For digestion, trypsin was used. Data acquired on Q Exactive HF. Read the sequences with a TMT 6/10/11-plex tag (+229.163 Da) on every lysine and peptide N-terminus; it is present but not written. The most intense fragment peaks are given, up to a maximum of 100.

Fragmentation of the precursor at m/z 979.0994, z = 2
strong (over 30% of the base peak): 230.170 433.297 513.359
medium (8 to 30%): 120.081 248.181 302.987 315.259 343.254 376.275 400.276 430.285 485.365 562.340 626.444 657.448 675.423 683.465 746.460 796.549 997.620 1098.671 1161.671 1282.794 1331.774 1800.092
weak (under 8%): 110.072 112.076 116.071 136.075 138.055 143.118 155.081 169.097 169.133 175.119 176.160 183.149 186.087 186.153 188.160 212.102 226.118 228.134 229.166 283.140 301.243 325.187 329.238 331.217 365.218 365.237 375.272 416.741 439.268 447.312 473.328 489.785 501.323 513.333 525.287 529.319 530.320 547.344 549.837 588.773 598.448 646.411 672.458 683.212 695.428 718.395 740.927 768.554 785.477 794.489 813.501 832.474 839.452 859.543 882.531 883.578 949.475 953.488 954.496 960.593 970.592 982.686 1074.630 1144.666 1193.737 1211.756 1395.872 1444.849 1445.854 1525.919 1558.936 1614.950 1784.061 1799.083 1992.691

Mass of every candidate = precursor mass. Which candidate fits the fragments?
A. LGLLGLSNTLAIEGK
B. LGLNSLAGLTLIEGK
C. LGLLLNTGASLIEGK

The answer is A.

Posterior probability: 99%
Peak annotations:
376.28 → y1
433.30 → y2
562.34 → y3
675.42 → y4
746.46 → y5
859.54 → y6
960.59 → y7
1074.63 → y8
1161.67 → y9
1331.77 → y11
1444.85 → y12
1614.95 → y14
343.25 → b1
400.28 → b2
513.36 → b3
626.44 → b4
683.47 → b5
796.55 → b6
883.58 → b7
997.62 → b8
1098.67 → b9
1211.76 → b10
1282.79 → b11
1395.87 → b12
1193.74 → b10-H2O
315.26 → a1
485.37 → a3
598.45 → a4
768.55 → a6
970.59 → p-NH3 2+
230.17 → whole tag
1445.85 → y12 isotope